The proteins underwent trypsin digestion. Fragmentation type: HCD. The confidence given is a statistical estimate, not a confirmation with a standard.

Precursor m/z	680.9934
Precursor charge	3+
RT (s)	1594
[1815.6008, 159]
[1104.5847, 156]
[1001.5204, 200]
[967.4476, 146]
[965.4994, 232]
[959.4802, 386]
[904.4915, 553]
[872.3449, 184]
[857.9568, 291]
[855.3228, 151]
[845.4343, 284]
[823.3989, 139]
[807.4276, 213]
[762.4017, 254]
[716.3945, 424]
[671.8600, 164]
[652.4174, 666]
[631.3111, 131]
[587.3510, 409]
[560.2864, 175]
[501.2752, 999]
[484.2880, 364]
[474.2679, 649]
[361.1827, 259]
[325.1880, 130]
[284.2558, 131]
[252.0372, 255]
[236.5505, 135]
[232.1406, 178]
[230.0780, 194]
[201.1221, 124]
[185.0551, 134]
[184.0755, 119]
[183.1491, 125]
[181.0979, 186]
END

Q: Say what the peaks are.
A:
181.0979	y3++
230.0780	b2
232.1406	y2
325.1880	internal PLN
361.1827	y3
474.2679	y4
587.3510	y5
716.3945	y6
845.4343	y7
855.3228	b8-NH3
872.3449	b8
959.4802	y8

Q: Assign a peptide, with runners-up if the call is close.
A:
  DNNNKDNGPLNEEILEGR	near certain

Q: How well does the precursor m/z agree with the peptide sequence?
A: The m/z should be 680.9909 in theory, so the error is +3.7 ppm.

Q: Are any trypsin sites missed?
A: 1, namely after K5.

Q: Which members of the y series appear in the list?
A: y2, y3, y4, y5, y6, y7 and y8.